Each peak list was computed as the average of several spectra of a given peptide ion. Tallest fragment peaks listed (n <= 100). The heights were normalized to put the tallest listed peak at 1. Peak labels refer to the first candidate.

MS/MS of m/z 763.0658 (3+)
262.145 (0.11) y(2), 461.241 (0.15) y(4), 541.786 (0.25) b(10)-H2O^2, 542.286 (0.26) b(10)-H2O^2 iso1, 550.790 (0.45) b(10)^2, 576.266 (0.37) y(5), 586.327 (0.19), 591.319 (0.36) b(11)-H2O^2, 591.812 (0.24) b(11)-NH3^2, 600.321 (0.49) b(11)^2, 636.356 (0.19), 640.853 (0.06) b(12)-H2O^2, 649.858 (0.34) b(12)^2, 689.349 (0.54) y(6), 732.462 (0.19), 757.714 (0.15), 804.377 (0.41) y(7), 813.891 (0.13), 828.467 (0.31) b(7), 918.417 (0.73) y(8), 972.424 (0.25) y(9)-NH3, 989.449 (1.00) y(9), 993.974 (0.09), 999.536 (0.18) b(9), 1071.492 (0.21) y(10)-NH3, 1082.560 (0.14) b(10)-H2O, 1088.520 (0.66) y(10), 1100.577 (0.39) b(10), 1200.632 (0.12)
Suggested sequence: LAFFHVLGNTVVANDLDQASR (prob. 0.99)
Modifications: none | Molecular formula: C102H159N29O31 | Theoretical neutral mass: 2286.1757 Da | Matched intensity: 88% | Backbone bonds with an ion: 11 of 20 | Order taken from the database: L1-L7, G8-N9, Q18-A19, S20-R21

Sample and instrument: Sample: Zea mays. Fragmentation: CID.